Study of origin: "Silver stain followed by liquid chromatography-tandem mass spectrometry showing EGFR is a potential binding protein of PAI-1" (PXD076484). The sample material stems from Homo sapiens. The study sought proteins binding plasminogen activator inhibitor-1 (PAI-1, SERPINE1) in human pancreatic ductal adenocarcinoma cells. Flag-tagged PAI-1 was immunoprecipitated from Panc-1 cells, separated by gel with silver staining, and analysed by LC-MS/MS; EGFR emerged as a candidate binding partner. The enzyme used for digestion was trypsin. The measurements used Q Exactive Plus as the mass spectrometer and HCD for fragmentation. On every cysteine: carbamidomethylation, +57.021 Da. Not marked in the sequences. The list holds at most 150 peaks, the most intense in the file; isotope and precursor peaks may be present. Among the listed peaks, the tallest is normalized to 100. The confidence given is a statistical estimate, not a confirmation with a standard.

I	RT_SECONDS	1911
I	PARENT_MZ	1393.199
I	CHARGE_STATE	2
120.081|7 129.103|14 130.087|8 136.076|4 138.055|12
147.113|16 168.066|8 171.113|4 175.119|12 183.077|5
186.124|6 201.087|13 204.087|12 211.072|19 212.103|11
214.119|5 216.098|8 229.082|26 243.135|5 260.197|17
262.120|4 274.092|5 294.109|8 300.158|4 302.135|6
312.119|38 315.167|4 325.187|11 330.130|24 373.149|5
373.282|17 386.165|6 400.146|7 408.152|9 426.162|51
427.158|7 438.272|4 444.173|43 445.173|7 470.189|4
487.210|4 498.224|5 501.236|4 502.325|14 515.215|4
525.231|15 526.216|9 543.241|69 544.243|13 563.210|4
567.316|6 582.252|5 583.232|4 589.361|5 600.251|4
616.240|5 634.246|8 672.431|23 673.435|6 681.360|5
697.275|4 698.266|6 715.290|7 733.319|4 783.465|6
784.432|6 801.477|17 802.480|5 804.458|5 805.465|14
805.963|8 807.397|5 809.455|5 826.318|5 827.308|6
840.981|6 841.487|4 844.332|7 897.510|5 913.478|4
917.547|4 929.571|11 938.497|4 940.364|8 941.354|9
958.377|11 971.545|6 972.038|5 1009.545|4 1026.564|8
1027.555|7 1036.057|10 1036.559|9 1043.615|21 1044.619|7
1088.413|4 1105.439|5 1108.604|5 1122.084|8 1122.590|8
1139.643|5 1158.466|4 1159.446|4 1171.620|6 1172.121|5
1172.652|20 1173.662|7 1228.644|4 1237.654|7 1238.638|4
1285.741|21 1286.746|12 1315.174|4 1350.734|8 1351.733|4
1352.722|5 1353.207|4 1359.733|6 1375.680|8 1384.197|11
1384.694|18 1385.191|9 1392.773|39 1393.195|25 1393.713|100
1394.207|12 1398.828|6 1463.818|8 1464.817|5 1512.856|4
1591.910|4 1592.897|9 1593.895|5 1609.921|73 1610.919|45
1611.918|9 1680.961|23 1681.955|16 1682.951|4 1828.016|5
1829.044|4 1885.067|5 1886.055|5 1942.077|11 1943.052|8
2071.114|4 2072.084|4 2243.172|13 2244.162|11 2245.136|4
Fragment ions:
| m/z | ion |
|---|---|
| 120.081 | immonium F |
| 129.103 | y1-H2O |
| 130.087 | y1-NH3 |
| 147.113 | y1 |
| 171.113 | int GL |
| 186.124 | int NV-CO |
| 201.087 | a2 |
| 211.072 | b2-H2O |
| 212.103 | int PN |
| 214.119 | int NV |
| 216.098 | int TN |
| 229.082 | b2 |
| 243.135 | int LE |
| 260.197 | y2 |
| 262.120 | int GGF |
| 300.158 | int EGL |
| 302.135 | a3 |
| 312.119 | b3-H2O |
| 315.167 | int TNV |
| 325.187 | int PNI |
| 330.130 | b3 |
| 373.282 | y3 |
| 386.165 | int NVGD |
| 426.162 | b4-H2O |
| 438.272 | int PNIL |
| 444.173 | b4 |
| 445.173 | b4 13C |
| 502.325 | y4 |
| 525.231 | b5-H2O |
| 526.216 | b5-NH3 |
| 543.241 | b5 |
| 544.243 | b5 13C |
| 567.316 | int PNILE |
| 582.252 | b6-H2O |
| 583.232 | b6-NH3 |
| 672.431 | y6 |
| 673.435 | y6 13C |
| 681.360 | int PNILEN |
| 697.275 | b7-H2O |
| 698.266 | b7-NH3 |
| 715.290 | b7 |
| 783.465 | y7-H2O |
| 801.477 | y7 |
| 802.480 | y7 13C |
| 805.465 | y14²⁺ |
| 805.963 | y14²⁺ 13C |
| 826.318 | b8-H2O |
| 827.308 | b8-NH3 |
| 840.981 | y15²⁺ |
| 841.487 | y15²⁺ 13C |
| 844.332 | b8 |
| 929.571 | y8 |
| 940.364 | b10-H2O |
| 941.354 | b10-NH3 |
| 958.377 | b10 |
| 971.545 | y18²⁺ |
| 972.038 | y18²⁺ 13C |
| 1036.057 | y19²⁺ |
| 1036.559 | y19²⁺ 13C |
| 1043.615 | y9 |
| 1044.619 | y9 13C |
| 1088.413 | b11-NH3 |
| 1105.439 | b11 |
| 1122.084 | y21²⁺ |
| 1122.590 | y21²⁺ 13C |
| 1158.466 | b12-H2O |
| 1159.446 | b12-NH3 |
| 1171.620 | y22²⁺ |
| 1172.121 | y22²⁺ 13C |
| 1172.652 | y10 |
| 1173.662 | y10 13C |
| 1228.644 | y23²⁺ |
| 1285.741 | y11 |
| 1286.746 | y11 13C |
| 1384.197 | parent-H2O²⁺ |
| 1384.694 | parent-H2O²⁺ 13C |
| 1385.191 | parent-H2O²⁺ 13C2 |
| 1393.195 | parent²⁺ |
| 1398.828 | y12 |
| 1512.856 | y13 |
| 1591.910 | y14-H2O |
| 1592.897 | y14-NH3 |
| 1593.895 | y14-NH3 13C |
| 1609.921 | y14 |
| 1610.919 | y14 13C |
| 1611.918 | y14 13C2 |
| 1680.961 | y15 |
| 1681.955 | y15 13C |
| 1682.951 | y15 13C2 |
| 1828.016 | y16 |
| 1885.067 | y17 |
| 1886.055 | y17 13C |
| 1942.077 | y18 |
| 2071.114 | y19 |
| 2243.172 | y21 |
| 2244.162 | y21 13C |
Peptide: (ac)-DATNVGDEGGFAPNILENKEGLELLK
Certainty: 0.85
PTMs: acetylation on the N-terminus
Elemental formula: C121H193N31O44
Theoretical neutral mass: 2784.3818 Da
Intensity explained: 72%
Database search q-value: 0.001
Protein: Alpha-enolase (ENO1, P06733)
Position in protein: 203-228
Taxon: Homo sapiens